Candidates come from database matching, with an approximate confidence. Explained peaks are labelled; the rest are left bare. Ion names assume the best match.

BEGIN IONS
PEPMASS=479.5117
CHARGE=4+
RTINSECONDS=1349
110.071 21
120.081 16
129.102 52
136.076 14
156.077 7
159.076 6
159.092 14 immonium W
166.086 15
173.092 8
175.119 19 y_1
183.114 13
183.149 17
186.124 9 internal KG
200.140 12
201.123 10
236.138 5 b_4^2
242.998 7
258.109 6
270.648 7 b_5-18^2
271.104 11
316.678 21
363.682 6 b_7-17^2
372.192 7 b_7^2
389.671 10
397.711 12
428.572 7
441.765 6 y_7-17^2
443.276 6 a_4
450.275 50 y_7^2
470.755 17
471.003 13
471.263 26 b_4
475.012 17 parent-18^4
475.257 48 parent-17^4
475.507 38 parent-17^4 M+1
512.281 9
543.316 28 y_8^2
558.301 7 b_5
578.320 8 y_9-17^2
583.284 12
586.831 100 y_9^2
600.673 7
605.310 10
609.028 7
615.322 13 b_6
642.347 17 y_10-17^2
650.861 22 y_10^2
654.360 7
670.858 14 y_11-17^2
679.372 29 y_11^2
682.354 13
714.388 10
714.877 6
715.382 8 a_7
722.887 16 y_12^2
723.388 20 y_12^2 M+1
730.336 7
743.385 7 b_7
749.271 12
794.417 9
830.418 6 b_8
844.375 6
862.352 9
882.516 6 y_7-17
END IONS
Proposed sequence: RKGESGQSWPRLTKER
Est. probability: 0.90
Modifications: none
Bond coverage: 7 of 15
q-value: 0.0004
Source protein: Prostaglandin E synthase 3 (PTGES3, Q15185)
Residues: 78-93
Organism: Homo sapiens
Observed mass: 1914.018 Da
Order taken from the database: R1-E4, P10-E15

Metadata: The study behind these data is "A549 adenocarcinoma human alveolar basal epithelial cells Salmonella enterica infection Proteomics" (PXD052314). The study covers Escherichia coli and Homo sapiens. Sample details: strain: A549; material: cells. Enzyme field: none; sample not digested. The measurements used Orbitrap Exploris 480 as the mass spectrometer and HCD for fragmentation.